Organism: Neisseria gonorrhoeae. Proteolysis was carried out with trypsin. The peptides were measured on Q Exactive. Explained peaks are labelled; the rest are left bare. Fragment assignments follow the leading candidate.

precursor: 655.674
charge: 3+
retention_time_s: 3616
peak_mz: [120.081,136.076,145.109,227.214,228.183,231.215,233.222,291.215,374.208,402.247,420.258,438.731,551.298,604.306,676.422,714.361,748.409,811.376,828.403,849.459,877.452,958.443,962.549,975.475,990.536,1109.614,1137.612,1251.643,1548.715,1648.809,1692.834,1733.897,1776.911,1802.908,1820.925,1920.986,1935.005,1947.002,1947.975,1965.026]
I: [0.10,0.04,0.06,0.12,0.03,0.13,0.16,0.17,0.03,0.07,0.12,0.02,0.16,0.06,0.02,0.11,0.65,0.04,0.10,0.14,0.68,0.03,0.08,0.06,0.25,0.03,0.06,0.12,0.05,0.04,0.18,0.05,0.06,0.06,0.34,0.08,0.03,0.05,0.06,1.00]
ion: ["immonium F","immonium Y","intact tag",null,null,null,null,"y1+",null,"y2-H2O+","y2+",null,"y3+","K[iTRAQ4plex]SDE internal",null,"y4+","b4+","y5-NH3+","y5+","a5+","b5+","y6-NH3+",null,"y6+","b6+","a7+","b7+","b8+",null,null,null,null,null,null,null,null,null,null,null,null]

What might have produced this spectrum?
[iTRAQ4plex]-EK[iTRAQ4plex]SDEIFNYMEK[iTRAQ4plex] (very high)